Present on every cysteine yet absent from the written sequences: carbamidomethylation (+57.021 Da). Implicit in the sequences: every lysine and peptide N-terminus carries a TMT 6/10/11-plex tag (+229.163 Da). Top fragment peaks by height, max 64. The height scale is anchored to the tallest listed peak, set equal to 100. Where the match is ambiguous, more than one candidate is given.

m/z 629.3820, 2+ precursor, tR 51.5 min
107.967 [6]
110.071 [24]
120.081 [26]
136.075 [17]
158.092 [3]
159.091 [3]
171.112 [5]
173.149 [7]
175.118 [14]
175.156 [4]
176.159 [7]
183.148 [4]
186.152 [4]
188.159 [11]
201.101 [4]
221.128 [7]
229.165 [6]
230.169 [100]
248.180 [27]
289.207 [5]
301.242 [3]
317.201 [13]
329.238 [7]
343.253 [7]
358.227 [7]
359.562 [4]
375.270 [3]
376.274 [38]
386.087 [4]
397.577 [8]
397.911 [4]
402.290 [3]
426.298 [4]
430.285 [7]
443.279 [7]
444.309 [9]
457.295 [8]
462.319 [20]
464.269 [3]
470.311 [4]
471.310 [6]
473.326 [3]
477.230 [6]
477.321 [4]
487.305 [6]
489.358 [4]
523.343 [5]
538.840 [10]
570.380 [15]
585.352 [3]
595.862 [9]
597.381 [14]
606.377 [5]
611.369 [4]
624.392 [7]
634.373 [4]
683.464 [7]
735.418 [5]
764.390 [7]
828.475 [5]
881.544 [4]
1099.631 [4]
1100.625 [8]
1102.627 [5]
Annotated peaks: 376.27 (y1 +K); 523.34 (y2 +F); 624.39 (y3 +T); 828.48 (y5 +GF); 317.20 (b1 +S); 430.29 (b2 +L); 487.31 (b3 +G); 634.37 (b4 +F); 735.42 (b5 +T); 606.38 (y3-H2O); 289.21 (a1); 402.29 (a2); 120.08 (Imm-F); 230.17 (cleaved tag)
Ranked matches:
1. SLGFTFK - 99%
Elemental formula: C55[13C]8H98N10[15N]2O14; Calculated mass: 1256.7535 Da; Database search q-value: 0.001; Observed mass: 1256.749 Da

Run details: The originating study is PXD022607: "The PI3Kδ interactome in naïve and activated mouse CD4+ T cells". Sample species: Mus musculus. Sample details: material: CD4+ T cell blasts; extract: streptavidin affinity purification; mixed: p110δ-AviTag vs control pull-down, unstimulated vs TCR-stimulated. The protease here was trypsin. MS instrument: Q Exactive Plus | fragmentation: HCD.